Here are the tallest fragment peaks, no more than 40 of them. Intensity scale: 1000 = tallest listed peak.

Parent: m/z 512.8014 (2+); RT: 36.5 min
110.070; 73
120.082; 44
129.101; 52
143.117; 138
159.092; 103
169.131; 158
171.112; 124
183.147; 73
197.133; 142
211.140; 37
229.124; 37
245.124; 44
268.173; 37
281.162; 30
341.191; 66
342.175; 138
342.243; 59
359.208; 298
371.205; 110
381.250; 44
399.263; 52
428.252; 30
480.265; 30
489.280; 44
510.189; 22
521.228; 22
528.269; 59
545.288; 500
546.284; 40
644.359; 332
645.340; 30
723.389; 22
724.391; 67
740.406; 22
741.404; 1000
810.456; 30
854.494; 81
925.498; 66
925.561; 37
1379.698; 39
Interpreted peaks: 359.208 y3 +PSR; 545.288 y4 +W; 644.359 y5 +V; 741.404 y6 +P; 371.205 y6^2+; 854.494 y7 +L; 171.112 b2 +VA; 381.250 b4 +LP; 245.124 y2-17; 341.191 y3-18; 342.175 y3-17; 723.389 y6-18; 724.391 y6-17; 143.117 a2; 480.265 int. PVWP; 159.092 imm W
Likeliest peptide: VALPVWPSR, 99%
Modified residues: none; Chemical formula: C49H77N13O11; Calculated mass: 1023.5866 Da; Precursor error: +1.7 ppm; Taxon: Oryctolagus cuniculus; Observed mass: 1023.588 Da; Order taken from the database: V1-A2, P7-R9

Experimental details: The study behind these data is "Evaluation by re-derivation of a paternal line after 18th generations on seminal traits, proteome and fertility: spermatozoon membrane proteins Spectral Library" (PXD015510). Sampled organism(s): Oryctolagus cuniculus cuniculus. Conditions of this sample: strain: paternal line R; material: spermatozoa. Protease used: trypsin. Data were collected on TripleTOF 5600.